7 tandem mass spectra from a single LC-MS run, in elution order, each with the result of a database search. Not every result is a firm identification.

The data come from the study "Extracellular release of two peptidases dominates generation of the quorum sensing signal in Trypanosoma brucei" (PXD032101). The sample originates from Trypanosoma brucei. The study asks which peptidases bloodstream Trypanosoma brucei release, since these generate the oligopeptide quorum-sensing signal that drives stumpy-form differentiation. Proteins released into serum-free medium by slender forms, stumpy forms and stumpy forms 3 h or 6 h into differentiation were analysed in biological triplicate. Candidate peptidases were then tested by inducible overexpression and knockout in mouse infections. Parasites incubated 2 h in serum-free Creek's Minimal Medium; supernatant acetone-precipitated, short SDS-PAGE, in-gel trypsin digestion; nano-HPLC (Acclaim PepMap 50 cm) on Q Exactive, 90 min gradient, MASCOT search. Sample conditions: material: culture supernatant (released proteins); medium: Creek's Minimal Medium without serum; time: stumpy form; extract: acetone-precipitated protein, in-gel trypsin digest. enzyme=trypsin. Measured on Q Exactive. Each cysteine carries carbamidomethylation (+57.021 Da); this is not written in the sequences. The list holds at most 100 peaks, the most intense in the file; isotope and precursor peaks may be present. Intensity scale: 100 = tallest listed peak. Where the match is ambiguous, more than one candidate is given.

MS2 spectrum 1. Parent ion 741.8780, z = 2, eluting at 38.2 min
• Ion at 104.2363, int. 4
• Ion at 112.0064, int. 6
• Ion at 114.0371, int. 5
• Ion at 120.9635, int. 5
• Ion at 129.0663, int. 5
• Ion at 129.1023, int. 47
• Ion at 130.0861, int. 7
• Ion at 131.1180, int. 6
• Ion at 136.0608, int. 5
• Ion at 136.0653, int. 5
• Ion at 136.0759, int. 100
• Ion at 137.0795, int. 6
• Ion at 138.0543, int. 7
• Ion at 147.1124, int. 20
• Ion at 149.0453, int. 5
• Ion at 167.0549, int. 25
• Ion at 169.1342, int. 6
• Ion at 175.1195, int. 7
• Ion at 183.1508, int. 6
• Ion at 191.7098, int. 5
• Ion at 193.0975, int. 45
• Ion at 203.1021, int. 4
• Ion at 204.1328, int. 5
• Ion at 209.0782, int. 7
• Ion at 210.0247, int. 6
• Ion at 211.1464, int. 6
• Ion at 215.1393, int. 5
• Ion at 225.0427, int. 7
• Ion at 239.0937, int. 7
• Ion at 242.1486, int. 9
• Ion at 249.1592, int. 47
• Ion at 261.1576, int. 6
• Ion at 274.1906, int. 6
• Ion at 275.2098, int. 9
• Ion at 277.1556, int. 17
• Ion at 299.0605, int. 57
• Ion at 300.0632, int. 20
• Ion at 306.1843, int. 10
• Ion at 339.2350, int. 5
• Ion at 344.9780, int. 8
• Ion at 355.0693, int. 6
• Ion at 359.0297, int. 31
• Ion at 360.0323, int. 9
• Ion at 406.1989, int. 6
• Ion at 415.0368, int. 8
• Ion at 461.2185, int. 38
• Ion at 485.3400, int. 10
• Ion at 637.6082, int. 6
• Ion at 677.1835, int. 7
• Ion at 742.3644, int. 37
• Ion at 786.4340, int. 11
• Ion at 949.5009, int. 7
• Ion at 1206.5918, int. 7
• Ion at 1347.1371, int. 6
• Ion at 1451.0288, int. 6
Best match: LYEQYGDEPIKK, 99%
Interpreted peaks: 147.1124 = y1; 275.2098 = y2; 485.3400 = y4; 786.4340 = y7; 949.5009 = y8; 1206.5918 = y10; 277.1556 = b2; 406.1989 = b3; 129.1023 = y1-H2O; 130.0861 = y1-NH3; 249.1592 = a2; 136.0759 = Imm-Y; 137.0795 = Imm-Y isotope

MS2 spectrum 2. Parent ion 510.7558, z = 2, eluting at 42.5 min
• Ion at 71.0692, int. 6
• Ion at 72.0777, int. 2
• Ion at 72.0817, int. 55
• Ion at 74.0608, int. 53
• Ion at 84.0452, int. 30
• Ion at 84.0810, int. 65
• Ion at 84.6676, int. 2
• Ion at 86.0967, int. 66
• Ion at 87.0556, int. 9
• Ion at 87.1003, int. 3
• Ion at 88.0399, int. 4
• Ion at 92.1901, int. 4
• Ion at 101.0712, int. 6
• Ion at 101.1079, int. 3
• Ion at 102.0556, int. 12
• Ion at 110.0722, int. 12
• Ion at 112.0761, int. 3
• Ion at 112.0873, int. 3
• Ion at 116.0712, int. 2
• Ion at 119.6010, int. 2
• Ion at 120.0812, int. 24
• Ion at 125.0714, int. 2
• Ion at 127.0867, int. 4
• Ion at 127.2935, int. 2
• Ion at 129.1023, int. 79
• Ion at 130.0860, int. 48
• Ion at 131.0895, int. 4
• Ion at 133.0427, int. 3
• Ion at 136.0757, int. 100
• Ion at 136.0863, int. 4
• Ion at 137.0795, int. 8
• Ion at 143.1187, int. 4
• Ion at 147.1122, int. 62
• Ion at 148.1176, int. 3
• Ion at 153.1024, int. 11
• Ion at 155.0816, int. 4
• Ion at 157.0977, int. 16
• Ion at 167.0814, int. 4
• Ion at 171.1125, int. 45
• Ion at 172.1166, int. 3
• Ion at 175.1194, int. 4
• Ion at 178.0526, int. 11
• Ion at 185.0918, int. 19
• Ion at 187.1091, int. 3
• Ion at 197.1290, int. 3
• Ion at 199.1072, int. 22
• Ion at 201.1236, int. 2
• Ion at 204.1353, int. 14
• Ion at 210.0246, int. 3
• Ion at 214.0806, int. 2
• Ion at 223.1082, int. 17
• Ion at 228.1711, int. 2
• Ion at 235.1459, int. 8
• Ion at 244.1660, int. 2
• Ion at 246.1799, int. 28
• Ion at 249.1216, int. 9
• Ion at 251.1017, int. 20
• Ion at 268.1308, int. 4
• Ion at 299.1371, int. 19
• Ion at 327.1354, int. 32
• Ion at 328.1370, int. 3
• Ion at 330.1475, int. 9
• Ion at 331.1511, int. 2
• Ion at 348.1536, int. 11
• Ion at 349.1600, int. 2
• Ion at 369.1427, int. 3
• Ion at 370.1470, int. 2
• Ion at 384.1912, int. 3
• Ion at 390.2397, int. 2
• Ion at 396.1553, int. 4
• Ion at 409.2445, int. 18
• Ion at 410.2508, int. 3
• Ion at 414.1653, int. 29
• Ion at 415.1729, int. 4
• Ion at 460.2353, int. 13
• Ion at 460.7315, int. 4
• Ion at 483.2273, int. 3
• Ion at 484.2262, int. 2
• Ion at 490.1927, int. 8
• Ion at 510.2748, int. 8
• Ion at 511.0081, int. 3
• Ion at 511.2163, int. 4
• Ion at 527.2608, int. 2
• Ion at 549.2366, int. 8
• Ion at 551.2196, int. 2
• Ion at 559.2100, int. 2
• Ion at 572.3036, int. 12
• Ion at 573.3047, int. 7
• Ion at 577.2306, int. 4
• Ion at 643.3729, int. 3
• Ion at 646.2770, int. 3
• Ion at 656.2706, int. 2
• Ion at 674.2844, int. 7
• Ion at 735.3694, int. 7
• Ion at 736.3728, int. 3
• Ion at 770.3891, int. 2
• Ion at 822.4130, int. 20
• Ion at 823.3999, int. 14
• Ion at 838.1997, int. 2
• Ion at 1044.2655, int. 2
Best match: TPSYYYVK, 99%
Interpreted peaks: 147.1122 = y1; 246.1799 = y2; 409.2445 = y3; 572.3036 = y4; 735.3694 = y5; 822.4130 = y6; 460.2353 = y7^2; 199.1072 = b2; 129.1023 = y1-H2O; 130.0860 = y1-NH3; 228.1711 = y2-H2O; 268.1308 = b3-H2O; 74.0608 = a1; 171.1125 = a2; 157.0977 = int. PS-CO; 167.0814 = int. PS-H2O; 185.0918 = int. PS; 223.1082 = int. SY-CO; 251.1017 = int. SY; 299.1371 = int. YY-CO; 327.1354 = int. YY; 348.1536 = int. PSY; 396.1553 = int. SYY-H2O; 414.1653 = int. SYY; 490.1927 = int. YYY; 511.2163 = int. PSYY; 577.2306 = int. SYYY; 674.2844 = int. PSYYY; 72.0817 = Imm-V; 84.0810 = Imm-K-NH3; 101.1079 = Imm-K; 136.0757 = Imm-Y; 131.0895 = y1-NH3 isotope; 137.0795 = Imm-Y isotope; 148.1176 = y1 isotope; 172.1166 = a2 isotope; 328.1370 = int. YY isotope; 349.1600 = int. PSY isotope; 410.2508 = y3 isotope; 573.3047 = y4 isotope; 736.3728 = y5 isotope

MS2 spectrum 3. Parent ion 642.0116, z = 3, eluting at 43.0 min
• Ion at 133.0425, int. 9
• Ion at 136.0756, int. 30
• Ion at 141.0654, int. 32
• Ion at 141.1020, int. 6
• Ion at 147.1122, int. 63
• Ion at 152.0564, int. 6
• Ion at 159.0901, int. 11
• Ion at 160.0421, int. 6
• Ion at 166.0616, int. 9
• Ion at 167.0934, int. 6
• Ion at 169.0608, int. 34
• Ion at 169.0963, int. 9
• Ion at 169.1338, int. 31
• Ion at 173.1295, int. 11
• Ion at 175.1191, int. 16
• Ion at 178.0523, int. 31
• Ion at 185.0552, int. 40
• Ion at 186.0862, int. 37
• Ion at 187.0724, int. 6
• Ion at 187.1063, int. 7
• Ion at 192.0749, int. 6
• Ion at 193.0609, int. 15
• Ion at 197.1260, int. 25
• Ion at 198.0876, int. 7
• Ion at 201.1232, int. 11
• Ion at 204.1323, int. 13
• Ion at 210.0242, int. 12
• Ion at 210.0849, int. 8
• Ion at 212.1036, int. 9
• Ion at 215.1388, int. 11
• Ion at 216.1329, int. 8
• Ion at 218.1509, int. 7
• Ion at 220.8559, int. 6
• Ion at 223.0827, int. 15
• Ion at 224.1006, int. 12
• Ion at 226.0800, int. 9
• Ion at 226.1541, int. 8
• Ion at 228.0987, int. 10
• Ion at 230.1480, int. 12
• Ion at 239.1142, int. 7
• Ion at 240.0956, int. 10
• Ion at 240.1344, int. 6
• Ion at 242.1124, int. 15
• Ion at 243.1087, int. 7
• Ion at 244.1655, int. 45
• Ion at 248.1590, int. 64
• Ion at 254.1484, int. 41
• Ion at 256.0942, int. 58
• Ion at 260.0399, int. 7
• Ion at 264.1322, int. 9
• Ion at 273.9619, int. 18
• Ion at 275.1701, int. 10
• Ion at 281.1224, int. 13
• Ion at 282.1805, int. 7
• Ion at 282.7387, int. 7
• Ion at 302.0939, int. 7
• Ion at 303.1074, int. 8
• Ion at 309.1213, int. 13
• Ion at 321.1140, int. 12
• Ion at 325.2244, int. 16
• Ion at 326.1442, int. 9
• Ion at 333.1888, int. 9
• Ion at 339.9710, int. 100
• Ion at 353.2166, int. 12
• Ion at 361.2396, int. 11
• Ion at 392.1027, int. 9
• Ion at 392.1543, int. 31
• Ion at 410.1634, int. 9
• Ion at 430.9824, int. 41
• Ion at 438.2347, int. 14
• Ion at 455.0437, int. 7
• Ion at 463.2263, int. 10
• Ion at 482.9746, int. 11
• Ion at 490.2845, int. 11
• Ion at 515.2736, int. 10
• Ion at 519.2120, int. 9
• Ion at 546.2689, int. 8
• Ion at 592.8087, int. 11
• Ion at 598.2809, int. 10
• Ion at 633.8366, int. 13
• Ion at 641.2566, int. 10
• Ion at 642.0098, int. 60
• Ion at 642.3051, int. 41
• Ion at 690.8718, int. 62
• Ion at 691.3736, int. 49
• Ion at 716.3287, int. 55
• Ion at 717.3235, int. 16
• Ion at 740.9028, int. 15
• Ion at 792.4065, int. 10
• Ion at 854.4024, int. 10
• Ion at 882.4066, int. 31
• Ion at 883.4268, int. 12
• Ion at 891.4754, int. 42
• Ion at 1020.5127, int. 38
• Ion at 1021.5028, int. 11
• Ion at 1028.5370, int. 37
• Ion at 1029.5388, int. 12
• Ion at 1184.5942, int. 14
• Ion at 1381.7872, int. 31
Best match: ANGTTVPVGVHTSNVEITK, 99%
Interpreted peaks: 147.1122 = y1; 248.1590 = y2; 361.2396 = y3; 490.2845 = y4; 891.4754 = y8; 1028.5370 = y9; 592.8087 = y11^2; 690.8718 = y13^2; 186.0862 = b2; 243.1087 = b3; 230.1480 = y2-H2O; 633.8366 = y12-NH3^2; 169.0608 = b2-NH3; 226.0800 = b3-NH3; 326.1442 = b4-H2O; 642.0098 = prec^3; 254.1484 = int. PVG; 353.2166 = int. VPVG; 691.3736 = y13^2 isotope; 1029.5388 = y9 isotope

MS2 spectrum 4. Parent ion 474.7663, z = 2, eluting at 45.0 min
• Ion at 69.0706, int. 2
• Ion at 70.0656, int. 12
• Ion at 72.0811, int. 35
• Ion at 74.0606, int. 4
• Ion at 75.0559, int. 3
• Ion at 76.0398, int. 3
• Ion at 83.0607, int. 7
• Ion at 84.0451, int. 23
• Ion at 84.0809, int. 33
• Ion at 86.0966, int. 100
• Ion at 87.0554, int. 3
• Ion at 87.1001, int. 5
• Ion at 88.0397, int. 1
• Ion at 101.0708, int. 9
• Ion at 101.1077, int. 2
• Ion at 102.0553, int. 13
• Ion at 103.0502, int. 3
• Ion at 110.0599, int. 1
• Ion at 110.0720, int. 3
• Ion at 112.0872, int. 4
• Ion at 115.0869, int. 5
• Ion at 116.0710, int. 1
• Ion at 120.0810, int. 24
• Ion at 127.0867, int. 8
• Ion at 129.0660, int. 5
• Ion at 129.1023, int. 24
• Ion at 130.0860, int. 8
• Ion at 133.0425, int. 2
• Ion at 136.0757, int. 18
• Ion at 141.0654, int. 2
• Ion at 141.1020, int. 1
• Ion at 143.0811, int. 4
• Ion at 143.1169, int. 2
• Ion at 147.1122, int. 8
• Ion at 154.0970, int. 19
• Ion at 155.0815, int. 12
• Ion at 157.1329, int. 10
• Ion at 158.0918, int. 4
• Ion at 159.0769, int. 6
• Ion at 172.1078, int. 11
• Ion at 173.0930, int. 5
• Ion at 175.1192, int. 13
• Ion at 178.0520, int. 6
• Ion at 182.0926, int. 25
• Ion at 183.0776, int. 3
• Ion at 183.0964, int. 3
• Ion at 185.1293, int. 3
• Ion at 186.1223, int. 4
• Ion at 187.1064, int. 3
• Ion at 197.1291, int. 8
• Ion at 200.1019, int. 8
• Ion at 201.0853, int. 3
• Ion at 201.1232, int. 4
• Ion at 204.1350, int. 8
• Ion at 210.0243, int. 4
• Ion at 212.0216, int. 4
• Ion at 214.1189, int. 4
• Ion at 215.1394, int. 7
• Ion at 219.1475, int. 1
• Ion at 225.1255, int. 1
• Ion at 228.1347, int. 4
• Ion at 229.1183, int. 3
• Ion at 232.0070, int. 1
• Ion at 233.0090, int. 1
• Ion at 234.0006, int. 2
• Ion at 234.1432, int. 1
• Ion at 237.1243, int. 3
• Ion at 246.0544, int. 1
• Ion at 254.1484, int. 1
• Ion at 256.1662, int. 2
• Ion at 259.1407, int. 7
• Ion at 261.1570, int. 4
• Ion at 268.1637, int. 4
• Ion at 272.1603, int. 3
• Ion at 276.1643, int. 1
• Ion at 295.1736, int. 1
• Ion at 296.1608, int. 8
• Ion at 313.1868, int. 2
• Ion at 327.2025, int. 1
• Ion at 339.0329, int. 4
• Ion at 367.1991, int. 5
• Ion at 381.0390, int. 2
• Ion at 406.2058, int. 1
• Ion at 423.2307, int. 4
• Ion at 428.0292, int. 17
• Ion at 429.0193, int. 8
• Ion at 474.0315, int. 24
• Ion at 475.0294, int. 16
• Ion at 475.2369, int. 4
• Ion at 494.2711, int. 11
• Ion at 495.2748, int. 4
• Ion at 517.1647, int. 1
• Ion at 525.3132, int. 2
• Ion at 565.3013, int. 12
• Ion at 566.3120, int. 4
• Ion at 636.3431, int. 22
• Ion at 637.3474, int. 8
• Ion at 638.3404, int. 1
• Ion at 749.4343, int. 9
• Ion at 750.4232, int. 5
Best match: QAIAAAFTR, 99%
Interpreted peaks: 175.1192 = y1; 276.1643 = y2; 423.2307 = y3; 494.2711 = y4; 565.3013 = y5; 636.3431 = y6; 749.4343 = y7; 200.1019 = b2; 313.1868 = b3; 158.0918 = y1-NH3; 259.1407 = y2-NH3; 406.2058 = y3-NH3; 182.0926 = b2-H2O; 183.0776 = b2-NH3; 295.1736 = b3-H2O; 296.1608 = b3-NH3; 367.1991 = b4-NH3; 101.0708 = a1; 172.1078 = a2; 214.1189 = int. AAA; 256.1662 = int. AIA; 327.2025 = int. AIAA; 74.0606 = Imm-T; 84.0451 = Imm-Q-NH3; 86.0966 = Imm-L/I; 112.0872 = Imm-R-NH3; 120.0810 = Imm-F; 87.1001 = Imm-L/I isotope; 183.0964 = b2-H2O isotope; 495.2748 = y4 isotope; 637.3474 = y6 isotope

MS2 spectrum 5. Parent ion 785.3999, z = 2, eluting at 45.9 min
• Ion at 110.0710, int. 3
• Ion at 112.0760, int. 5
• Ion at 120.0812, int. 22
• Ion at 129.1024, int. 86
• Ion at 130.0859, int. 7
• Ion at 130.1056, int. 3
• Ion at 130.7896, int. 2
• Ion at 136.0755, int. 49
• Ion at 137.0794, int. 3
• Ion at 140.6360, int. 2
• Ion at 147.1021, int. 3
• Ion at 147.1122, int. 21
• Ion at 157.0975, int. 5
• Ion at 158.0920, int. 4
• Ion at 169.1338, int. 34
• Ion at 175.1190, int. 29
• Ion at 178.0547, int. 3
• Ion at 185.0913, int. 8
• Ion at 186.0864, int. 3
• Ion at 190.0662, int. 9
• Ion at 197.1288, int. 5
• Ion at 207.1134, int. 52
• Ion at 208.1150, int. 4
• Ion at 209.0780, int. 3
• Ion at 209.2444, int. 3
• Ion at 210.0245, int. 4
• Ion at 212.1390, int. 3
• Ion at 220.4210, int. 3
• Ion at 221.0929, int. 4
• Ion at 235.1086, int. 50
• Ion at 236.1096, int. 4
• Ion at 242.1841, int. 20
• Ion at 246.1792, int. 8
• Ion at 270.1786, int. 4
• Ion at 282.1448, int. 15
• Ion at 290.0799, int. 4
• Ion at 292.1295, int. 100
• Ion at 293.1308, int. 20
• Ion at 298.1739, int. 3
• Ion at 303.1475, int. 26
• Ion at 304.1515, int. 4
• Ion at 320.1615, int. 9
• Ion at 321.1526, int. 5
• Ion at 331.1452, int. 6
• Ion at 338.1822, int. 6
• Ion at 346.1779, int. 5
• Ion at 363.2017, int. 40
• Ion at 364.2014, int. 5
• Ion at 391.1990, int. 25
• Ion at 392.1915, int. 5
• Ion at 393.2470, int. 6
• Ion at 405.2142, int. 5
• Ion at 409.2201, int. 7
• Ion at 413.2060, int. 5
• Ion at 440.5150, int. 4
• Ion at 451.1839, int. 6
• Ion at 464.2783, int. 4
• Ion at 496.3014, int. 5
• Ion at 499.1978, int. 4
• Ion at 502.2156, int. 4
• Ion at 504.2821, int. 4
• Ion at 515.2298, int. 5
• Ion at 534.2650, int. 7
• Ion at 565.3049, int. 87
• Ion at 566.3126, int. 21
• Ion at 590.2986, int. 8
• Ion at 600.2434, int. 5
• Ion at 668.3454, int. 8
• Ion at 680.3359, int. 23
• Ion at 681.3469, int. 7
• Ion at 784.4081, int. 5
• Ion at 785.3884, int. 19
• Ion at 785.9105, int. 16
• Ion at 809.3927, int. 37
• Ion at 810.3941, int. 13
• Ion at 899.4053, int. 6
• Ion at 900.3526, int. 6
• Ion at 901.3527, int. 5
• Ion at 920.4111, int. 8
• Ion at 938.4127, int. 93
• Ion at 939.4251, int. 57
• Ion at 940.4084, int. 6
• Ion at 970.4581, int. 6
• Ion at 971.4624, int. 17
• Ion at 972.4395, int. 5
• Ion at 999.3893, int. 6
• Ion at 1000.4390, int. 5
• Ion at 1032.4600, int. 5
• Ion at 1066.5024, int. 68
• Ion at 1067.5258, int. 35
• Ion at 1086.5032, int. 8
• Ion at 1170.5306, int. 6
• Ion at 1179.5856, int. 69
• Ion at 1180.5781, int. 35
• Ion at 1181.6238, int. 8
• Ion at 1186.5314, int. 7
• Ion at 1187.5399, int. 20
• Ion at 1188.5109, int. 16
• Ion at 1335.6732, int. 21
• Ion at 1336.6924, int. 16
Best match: AYGVLKEEDGVAYR, 99%
Interpreted peaks: 175.1190 = y1; 338.1822 = y2; 409.2201 = y3; 565.3049 = y5; 680.3359 = y6; 809.3927 = y7; 938.4127 = y8; 1066.5024 = y9; 1179.5856 = y10; 590.2986 = y10^2; 1335.6732 = y12; 668.3454 = y12^2; 235.1086 = b2; 292.1295 = b3; 391.1990 = b4; 504.2821 = b5; 158.0920 = y1-NH3; 321.1526 = y2-NH3; 392.1915 = y3-NH3; 920.4111 = y8-H2O; 207.1134 = a2; 363.2017 = a4; 129.1024 = int. GV-CO; 157.0975 = int. GV; 221.0929 = int. YG; 242.1841 = int. LK; 270.1786 = int. GVL; 320.1615 = int. YGV; 502.2156 = int. KEED; 136.0755 = Imm-Y; 130.1056 = int. GV-CO isotope; 137.0794 = Imm-Y isotope; 208.1150 = a2 isotope; 236.1096 = b2 isotope; 293.1308 = b3 isotope; 364.2014 = a4 isotope; 566.3126 = y5 isotope; 810.3941 = y7 isotope

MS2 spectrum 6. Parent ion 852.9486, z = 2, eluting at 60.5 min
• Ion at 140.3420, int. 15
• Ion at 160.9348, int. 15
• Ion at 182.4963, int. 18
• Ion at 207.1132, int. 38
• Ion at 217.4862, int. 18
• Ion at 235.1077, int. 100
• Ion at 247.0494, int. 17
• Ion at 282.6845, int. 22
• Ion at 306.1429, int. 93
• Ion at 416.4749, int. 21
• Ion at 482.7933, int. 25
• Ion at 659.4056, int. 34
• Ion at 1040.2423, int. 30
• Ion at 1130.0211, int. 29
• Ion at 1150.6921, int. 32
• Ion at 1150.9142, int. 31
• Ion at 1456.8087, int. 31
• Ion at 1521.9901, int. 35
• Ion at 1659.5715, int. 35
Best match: AYAVGQNDQVAQSLLK, 60%
Interpreted peaks: 659.4056 = y6; 235.1077 = b2; 306.1429 = b3; 207.1132 = a2

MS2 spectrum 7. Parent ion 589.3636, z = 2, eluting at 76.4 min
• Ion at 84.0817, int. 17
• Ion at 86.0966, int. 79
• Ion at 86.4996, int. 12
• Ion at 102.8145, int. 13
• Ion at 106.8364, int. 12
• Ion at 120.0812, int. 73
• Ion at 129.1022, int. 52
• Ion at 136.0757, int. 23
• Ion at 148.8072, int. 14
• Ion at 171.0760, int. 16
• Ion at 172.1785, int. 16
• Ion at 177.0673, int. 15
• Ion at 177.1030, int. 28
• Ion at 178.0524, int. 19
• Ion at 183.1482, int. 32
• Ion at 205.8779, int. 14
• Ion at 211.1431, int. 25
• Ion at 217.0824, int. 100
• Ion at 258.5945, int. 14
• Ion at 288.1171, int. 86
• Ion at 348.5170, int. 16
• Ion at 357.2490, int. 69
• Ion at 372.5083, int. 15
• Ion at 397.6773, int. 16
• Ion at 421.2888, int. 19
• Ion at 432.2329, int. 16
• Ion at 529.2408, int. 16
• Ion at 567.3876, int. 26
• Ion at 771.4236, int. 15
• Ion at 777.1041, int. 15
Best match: TDALPLPLPLK, 90%
Interpreted peaks: 357.2490 = y3; 567.3876 = y5; 217.0824 = b2; 288.1171 = b3; 129.1022 = y1-H2O; 183.1482 = int. LP-CO; 211.1431 = int. LP; 84.0817 = Imm-K-NH3; 86.0966 = Imm-L/I